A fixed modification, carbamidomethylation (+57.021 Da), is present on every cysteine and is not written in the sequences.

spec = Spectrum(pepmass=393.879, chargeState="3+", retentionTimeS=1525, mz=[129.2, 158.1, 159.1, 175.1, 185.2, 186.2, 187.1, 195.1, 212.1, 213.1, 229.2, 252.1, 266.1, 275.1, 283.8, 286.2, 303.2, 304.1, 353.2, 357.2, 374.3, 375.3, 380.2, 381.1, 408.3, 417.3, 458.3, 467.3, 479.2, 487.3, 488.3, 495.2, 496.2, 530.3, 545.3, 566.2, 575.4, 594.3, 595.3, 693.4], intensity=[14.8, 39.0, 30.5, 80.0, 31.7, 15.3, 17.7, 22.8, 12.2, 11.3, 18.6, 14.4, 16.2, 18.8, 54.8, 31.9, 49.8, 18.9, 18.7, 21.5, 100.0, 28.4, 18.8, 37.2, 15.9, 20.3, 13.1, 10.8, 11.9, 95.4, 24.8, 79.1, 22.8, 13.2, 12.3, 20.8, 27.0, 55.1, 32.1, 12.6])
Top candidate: DAGHNVVIAGAR, 0.99
PTMs: none
Backbone bonds with an ion: 8 of 11
Protein's organism: Mycolicibacterium smegmatis
Peak labels: 175.1 = y1 | 303.2 = y3 | 374.3 = y4 | 487.3 = y5 | 187.1 = b2 | 381.1 = b4 | 495.2 = b5 | 594.3 = b6 | 693.4 = b7 | 357.2 = y4-NH3 | 353.2 = a4 | 375.3 = y4 13C | 488.3 = y5 13C | 496.2 = b5 13C

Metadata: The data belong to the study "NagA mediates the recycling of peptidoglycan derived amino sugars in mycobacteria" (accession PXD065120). Sample organism: Mycolicibacterium smegmatis. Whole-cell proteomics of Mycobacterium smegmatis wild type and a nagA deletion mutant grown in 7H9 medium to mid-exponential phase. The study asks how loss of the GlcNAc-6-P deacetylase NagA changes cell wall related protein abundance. Sample conditions: material: whole cells; medium: Middlebrook 7H9; time: mid-exponential phase (OD600 0.8); genotype: wild type. Cleavage enzyme: trypsin. The experiment used Orbitrap Fusion as its mass spectrometer. Fragments were measured at unit resolution, so match them within 0.5 m/z.